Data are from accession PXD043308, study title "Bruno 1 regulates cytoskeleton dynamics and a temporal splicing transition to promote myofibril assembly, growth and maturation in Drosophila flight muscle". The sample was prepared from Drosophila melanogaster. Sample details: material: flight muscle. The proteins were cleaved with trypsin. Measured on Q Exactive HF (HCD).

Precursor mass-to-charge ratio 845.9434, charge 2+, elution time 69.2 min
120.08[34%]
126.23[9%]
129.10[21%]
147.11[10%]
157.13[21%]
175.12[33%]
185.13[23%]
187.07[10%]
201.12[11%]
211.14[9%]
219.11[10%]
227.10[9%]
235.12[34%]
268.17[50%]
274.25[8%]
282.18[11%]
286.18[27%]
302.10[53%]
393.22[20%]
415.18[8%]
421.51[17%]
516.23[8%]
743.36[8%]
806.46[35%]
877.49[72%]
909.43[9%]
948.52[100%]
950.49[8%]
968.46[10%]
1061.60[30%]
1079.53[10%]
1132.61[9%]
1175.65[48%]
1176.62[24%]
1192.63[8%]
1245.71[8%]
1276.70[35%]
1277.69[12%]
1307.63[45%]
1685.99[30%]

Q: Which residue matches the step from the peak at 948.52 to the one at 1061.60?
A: Observed difference: 113.08. Matching residue: leucine or isoleucine (L/I). Residue mass: 113.08.

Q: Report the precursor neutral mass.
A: Using (m/z − 1.00728) × 2, the mass is 1689.872 Da.

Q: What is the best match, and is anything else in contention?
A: DADLTNLAATQALFAR
Match confidence: very high, 99%

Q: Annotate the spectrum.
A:
120.08: F immonium
157.13: int(LA-28)
175.12: y1
185.13: int(LA)
187.07: b2
219.11: int(FA)
302.10: b3
393.22: y3
415.18: b4
516.23: b5
743.36: b7
806.46: y7
877.49: y8
948.52: y9
968.46: b10-18
1061.60: y10
1175.65: y11
1276.70: y12

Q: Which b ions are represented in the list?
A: b2, b3, b4, b5 and b7.

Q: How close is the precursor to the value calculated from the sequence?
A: Against the calculated m/z of 845.9416, the error is +2.2 ppm.